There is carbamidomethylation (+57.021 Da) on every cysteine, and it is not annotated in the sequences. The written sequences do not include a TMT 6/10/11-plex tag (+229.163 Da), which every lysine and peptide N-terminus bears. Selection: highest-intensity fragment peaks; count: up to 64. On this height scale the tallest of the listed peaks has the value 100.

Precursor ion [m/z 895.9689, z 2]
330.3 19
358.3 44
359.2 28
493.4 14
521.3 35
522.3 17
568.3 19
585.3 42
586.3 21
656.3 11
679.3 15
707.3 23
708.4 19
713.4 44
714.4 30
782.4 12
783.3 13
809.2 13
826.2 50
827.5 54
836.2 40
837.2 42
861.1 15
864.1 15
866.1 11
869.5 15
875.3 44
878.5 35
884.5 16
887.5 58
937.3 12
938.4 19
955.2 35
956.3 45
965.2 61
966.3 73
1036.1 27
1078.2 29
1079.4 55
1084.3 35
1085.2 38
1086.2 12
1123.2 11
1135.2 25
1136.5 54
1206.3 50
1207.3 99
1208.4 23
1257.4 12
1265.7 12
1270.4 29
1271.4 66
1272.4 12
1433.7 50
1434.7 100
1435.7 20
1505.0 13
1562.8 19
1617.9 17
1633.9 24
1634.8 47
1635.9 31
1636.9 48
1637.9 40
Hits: {"QYWEELGAPEALR": 0.99}
Calculated mass: 1789.9202 Da | Error: +1.7 ppm | Explained intensity: 33% | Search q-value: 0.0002 | Protein match: DNA-directed RNA polymerase, mitochondrial (POLRMT, O00411) | Residues: 551-563
Annotated peaks:
330.3 19 unassigned
358.3 44 b1
359.2 28 unassigned
493.4 14 unassigned
521.3 35 b2
522.3 17 unassigned
568.3 19 unassigned
585.3 42 y5
586.3 21 y5 isotope
656.3 11 y6
679.3 15 a3
707.3 23 b3
708.4 19 unassigned
713.4 44 y7
714.4 30 unassigned
782.4 12 unassigned
783.3 13 unassigned
809.2 13 y8-NH3
826.2 50 y8
827.5 54 unassigned
836.2 40 b4
837.2 42 unassigned
861.1 15 unassigned
864.1 15 unassigned
866.1 11 unassigned
869.5 15 unassigned
875.3 44 unassigned
878.5 35 unassigned
884.5 16 unassigned
887.5 58 unassigned
937.3 12 a5 or y9-H2O
938.4 19 y9-NH3
955.2 35 y9
956.3 45 unassigned
965.2 61 b5
966.3 73 unassigned
1036.1 27 unassigned
1078.2 29 b6
1079.4 55 unassigned
1084.3 35 y10
1085.2 38 unassigned
1086.2 12 unassigned
1123.2 11 unassigned
1135.2 25 b7
1136.5 54 unassigned
1206.3 50 b8
1207.3 99 unassigned
1208.4 23 unassigned
1257.4 12 unassigned
1265.7 12 unassigned
1270.4 29 y11
1271.4 66 unassigned
1272.4 12 unassigned
1433.7 50 y12
1434.7 100 unassigned
1435.7 20 unassigned
1505.0 13 unassigned
1562.8 19 unassigned
1617.9 17 unassigned
1633.9 24 unassigned
1634.8 47 unassigned
1635.9 31 unassigned
1636.9 48 unassigned
1637.9 40 unassigned

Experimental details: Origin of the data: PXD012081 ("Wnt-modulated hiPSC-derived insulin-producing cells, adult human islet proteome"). organism=Homo sapiens. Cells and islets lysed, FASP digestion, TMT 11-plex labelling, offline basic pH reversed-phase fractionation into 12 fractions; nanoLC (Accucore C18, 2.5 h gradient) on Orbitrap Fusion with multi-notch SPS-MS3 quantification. The sample: run type: fraction series; material: hiPSC-derived pancreatic endocrine cells and adult pancreatic islets (mixed in TMT pool); extract: basic pH reversed-phase peptide fraction. Cleaved with trypsin. The instrument in this experiment was Orbitrap Fusion; ions were fragmented by CID. The fragment scans are low resolution (about ±0.5 m/z).